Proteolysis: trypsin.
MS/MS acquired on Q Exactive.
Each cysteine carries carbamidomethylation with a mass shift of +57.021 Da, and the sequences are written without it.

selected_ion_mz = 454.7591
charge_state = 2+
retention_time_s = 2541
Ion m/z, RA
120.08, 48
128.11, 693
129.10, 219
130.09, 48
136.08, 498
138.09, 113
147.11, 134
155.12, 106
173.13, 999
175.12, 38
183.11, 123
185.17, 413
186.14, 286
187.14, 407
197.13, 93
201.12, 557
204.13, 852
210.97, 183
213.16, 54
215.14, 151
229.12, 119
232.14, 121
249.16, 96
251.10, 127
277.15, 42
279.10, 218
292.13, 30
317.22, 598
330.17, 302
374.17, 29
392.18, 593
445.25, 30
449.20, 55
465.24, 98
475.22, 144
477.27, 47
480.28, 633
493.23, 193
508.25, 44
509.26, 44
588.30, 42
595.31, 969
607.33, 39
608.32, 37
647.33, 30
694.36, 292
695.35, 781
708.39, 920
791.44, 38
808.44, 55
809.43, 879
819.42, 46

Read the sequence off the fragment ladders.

For the precursor at m/z 454.7591 in charge state 2+, the neutral mass is 907.504 Da.

y ions, from the C-terminus, starting at water plus a proton (19.018):
y1 147.11: +128.09 = K
y2 204.13: +57.02 = G
y3 317.22: +113.09 = L/I
y4 480.28: +163.06 = Y
y5 595.31: +115.03 = D
y6 708.39: +113.08 = L/I
y7 809.43: +101.04 = T
Last y ion to MH+: 99.08 = V

Matched peptide: VTIDYLGK. Calculated mass: 907.501 Da. The mass differences alone cannot distinguish L from I.

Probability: 0.99
Matched peaks: 129.10 [y1-H2O] | 130.09 [y1-NH3] | 136.08 [immonium Y] | 147.11 [y1] | 173.13 [a2] | 183.11 [b2-H2O] | 197.13 [internal-TI-H2O] | 201.12 [b2] | 204.13 [y2] | 215.14 [internal-TI] | 229.12 [internal-ID] | 249.16 [internal-YL-CO] | 251.10 [internal-DY-CO] | 277.15 [internal-YL] | 279.10 [internal-DY] | 317.22 [y3] | 330.17 [internal-TID] | 392.18 [internal-IDY] | 449.20 [internal-DYLG] | 480.28 [y4] | 493.23 [internal-TIDY] | 595.31 [y5] | 708.39 [y6] | 791.44 [y7-H2O] | 809.43 [y7]